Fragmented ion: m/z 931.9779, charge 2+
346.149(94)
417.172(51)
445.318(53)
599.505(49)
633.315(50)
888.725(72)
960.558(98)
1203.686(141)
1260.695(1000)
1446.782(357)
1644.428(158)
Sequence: MVDAWGGWNLFQGLLR
Confidence: 0.90
Modified residues: none
Formula: C87H127N23O21S
Intensity explained: 82%
Cleavages seen: 5 of 15
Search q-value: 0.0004
Annotated peaks:
346.149,b3
417.172,b4
960.558,y8
1203.686,y10
1260.695,y11
1446.782,y12

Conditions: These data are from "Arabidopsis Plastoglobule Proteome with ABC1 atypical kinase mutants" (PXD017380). Sampled organism(s): Arabidopsis thaliana. Conditions of this sample: strain: Col-0; time: 2.5 weeks growth; medium: soil, 16 hour photoperiod. Enzyme: trypsin. The instrument used was Q Exactive.